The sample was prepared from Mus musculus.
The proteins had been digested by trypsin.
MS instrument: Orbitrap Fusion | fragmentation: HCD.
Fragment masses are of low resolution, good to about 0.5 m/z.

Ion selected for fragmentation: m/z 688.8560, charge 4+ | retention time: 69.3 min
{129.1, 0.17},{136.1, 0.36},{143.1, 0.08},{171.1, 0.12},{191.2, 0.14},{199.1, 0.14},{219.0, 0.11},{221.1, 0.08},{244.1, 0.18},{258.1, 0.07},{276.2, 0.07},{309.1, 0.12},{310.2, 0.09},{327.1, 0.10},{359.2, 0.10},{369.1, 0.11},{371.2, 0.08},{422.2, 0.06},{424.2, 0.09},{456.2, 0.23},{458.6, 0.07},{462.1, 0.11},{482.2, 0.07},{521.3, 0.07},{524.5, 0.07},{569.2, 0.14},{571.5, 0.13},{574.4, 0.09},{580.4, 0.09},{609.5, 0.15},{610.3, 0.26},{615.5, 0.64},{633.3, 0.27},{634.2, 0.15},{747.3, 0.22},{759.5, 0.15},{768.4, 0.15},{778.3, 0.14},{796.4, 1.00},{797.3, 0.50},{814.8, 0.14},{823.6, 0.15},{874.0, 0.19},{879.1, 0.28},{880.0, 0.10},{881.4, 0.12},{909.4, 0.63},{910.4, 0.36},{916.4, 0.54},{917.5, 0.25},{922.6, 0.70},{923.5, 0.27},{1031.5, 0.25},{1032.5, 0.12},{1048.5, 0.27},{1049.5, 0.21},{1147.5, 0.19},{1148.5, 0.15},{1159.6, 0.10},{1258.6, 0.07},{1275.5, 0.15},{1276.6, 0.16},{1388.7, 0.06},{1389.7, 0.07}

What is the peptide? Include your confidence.
KFVEEYIPTQEIQVTSIHWNYK (secure, 99%)

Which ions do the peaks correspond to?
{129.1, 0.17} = y1-H2O,{136.1, 0.36} = immonium Y,{143.1, 0.08} = unassigned,{171.1, 0.12} = unassigned,{191.2, 0.14} = unassigned,{199.1, 0.14} = unassigned,{219.0, 0.11} = unassigned,{221.1, 0.08} = unassigned,{244.1, 0.18} = unassigned,{258.1, 0.07} = b2-H2O,{276.2, 0.07} = b2,{309.1, 0.12} = unassigned,{310.2, 0.09} = unassigned,{327.1, 0.10} = unassigned,{359.2, 0.10} = unassigned,{369.1, 0.11} = unassigned,{371.2, 0.08} = unassigned,{422.2, 0.06} = unassigned,{424.2, 0.09} = y3,{456.2, 0.23} = unassigned,{458.6, 0.07} = unassigned,{462.1, 0.11} = unassigned,{482.2, 0.07} = unassigned,{521.3, 0.07} = unassigned,{524.5, 0.07} = unassigned,{569.2, 0.14} = unassigned,{571.5, 0.13} = unassigned,{574.4, 0.09} = y9²⁺,{580.4, 0.09} = unassigned,{609.5, 0.15} = unassigned,{610.3, 0.26} = y4,{615.5, 0.64} = y15³⁺,{633.3, 0.27} = b5,{634.2, 0.15} = unassigned,{747.3, 0.22} = y5,{759.5, 0.15} = y12²⁺,{768.4, 0.15} = unassigned,{778.3, 0.14} = b6-H2O,{796.4, 1.00} = b6,{797.3, 0.50} = b6 13C,{814.8, 0.14} = unassigned,{823.6, 0.15} = y13²⁺,{874.0, 0.19} = y14²⁺,{879.1, 0.28} = unassigned,{880.0, 0.10} = unassigned,{881.4, 0.12} = a7,{909.4, 0.63} = b7,{910.4, 0.36} = b7 13C,{916.4, 0.54} = unassigned,{917.5, 0.25} = unassigned,{922.6, 0.70} = y15²⁺,{923.5, 0.27} = unassigned,{1031.5, 0.25} = y8-NH3,{1032.5, 0.12} = y8-NH3 13C,{1048.5, 0.27} = y8,{1049.5, 0.21} = y8 13C,{1147.5, 0.19} = y9,{1148.5, 0.15} = y9 13C,{1159.6, 0.10} = unassigned,{1258.6, 0.07} = y10-NH3,{1275.5, 0.15} = y10,{1276.6, 0.16} = unassigned,{1388.7, 0.06} = y11,{1389.7, 0.07} = y11 13C

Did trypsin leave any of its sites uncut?
1 missed: after K1.

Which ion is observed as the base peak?
What appears at m/z 796.4 is b6, namely the first 6 residues (KFVEEY), charge 1+.

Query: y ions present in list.
y3, y4, y5, y8, y9, y10, y11, y12, y13, y14 and y15.

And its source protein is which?
Rab-like protein 6 (Rabl6, Q5U3K5), residues 67 to 88.